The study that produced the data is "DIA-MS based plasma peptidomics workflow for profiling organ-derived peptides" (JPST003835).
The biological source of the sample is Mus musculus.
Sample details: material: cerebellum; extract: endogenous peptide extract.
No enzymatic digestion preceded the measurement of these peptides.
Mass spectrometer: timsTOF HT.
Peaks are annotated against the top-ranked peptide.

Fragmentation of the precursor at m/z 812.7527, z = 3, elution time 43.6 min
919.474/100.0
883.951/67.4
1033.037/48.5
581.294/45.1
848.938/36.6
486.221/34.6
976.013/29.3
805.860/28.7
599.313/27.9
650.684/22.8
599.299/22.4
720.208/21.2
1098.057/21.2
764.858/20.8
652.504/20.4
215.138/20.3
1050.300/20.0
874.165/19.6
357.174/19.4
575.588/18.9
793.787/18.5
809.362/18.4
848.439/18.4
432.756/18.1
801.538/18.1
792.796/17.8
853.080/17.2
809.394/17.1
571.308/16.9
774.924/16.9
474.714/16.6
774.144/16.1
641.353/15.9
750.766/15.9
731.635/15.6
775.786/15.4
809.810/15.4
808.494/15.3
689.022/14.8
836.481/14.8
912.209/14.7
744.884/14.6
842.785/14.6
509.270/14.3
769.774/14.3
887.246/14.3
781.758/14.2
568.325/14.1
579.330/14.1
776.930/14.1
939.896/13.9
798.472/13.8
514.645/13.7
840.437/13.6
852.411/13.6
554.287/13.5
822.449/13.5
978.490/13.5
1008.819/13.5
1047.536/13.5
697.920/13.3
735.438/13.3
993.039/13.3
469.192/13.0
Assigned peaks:
y16++	919.474
y15++	883.951
y18++	1033.037
b5-H2O	581.294
y14++ isotope	848.938
b4	486.221
y17++	976.013
b5	599.299
a2	215.138
y14++	848.439
a5	571.308
y13++	774.924
y4	509.270
y7	822.449
b4-NH3	469.192
Putative IDs:
1) ELENLAAM(ox)DLELQKIAEKFSQ: fairly confident, 90%
Formula: C106H174N26O37S
Error: +4.5 ppm
Explained intensity: 38%
Cleavages seen: 8 of 20
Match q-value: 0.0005
From protein: Secretogranin-1 (Chgb, P16014)
Residues: 655-675
Species: Mus musculus
Precursor neutral mass: 2435.236 Da